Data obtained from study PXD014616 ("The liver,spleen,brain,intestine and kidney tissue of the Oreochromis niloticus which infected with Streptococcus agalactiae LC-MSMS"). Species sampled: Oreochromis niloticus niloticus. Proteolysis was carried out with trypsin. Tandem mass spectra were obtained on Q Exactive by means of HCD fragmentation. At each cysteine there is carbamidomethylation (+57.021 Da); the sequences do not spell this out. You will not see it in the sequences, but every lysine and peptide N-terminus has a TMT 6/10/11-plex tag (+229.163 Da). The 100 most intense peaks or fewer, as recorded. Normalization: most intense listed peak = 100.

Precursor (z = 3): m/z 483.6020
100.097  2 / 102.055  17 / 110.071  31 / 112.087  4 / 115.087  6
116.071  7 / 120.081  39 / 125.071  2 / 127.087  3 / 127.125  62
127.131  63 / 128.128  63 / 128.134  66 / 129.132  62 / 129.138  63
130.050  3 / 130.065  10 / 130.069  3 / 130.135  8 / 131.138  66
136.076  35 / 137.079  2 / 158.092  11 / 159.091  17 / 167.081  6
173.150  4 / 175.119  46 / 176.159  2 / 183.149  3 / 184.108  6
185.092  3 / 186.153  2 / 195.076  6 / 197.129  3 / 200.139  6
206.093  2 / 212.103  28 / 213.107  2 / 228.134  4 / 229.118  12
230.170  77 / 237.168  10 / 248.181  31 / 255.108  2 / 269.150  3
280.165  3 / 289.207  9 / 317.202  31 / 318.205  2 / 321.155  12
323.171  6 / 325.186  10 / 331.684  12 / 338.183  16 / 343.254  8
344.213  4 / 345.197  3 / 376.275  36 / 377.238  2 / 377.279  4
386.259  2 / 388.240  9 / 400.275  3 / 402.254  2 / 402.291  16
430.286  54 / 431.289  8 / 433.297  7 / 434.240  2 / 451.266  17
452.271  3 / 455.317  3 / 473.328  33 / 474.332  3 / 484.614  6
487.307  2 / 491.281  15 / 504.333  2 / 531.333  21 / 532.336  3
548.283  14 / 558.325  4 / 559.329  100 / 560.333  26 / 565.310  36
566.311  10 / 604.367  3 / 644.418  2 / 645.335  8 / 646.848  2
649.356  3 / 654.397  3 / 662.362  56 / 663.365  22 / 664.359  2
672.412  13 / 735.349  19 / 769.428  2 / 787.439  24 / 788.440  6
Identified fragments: 175.119 [y1 +R], 338.183 [y2 +Y], 451.266 [y3 +L], 565.310 [y4 +N], 662.362 [y5 +P], 331.684 [y5++], 317.202 [b1 +S], 430.286 [b2 +L], 559.329 [b3 +E], 672.412 [b4 +L], 787.439 [b5 +D], 158.092 [y1-NH3], 321.155 [y2-NH3], 434.240 [y3-NH3], 548.283 [y4-NH3], 645.335 [y5-NH3], 323.171 [y5-NH3++], 654.397 [b4-H2O], 769.428 [b5-H2O], 289.207 [a1], 402.291 [a2], 531.333 [a3], 644.418 [a4], 184.108 [internal PN-CO], 200.139 [internal NL-CO], 212.103 [internal PN], 228.134 [internal NL], 229.118 [internal LD], 325.186 [internal PNL], 102.055 [E immonium], 112.087 [R-NH3 immonium], 136.076 [Y immonium], 230.170 [tag ion], 127.125 [reporter], 127.131 [reporter], 128.128 [reporter], 128.134 [reporter], 129.132 [reporter], 129.138 [reporter], 130.135 [reporter], 131.138 [reporter], 137.079 [Y immonium isotope], 213.107 [internal PN isotope], 318.205 [b1 isotope], 431.289 [b2 isotope], 452.271 [y3 isotope], 532.336 [a3 isotope], 560.333 [b3 isotope], 566.311 [y4 isotope], 663.365 [y5 isotope], 788.440 [b5 isotope]
Best candidate: SLELDPNLYR (firm, 99%)
PTMs: only the fixed ones | Elemental formula: C62[13C]4H106N15[15N]O20 | Precursor mass error: -2.2 ppm | Intensity explained: 76% | Species: Oreochromis niloticus | Neutral mass: 1447.784 Da